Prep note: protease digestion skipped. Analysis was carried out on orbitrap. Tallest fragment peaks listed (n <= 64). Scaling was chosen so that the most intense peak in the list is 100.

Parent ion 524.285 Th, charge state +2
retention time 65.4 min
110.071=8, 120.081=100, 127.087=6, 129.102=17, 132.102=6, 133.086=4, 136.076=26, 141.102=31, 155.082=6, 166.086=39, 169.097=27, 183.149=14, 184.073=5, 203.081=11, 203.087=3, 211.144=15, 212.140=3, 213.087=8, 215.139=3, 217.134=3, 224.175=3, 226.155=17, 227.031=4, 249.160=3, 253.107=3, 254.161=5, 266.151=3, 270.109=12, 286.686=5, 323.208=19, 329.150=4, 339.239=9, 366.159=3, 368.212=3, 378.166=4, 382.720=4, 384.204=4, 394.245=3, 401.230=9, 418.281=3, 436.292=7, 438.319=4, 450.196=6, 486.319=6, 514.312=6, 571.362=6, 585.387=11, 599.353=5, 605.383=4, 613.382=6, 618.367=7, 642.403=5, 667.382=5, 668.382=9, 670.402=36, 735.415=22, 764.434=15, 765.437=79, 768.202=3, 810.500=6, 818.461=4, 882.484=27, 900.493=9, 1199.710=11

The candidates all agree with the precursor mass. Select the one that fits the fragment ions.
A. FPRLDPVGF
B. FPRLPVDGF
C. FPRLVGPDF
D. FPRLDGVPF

Answer: C, FPRLVGPDF. Matched ions (b and y): 5 for A, 5 for B, 8 for C and 5 for D.

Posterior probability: 99%
Peak labels:
166.086 y(1)
378.166 y(3)
900.493 y(8)
401.230 b(3)
514.312 b(4)
613.382 b(5)
670.402 b(6)
882.484 b(8)
384.204 b(3)-NH3
217.134 a(2)
486.319 a(4)
585.387 a(5)
270.109 int. GPD
120.081 Imm-F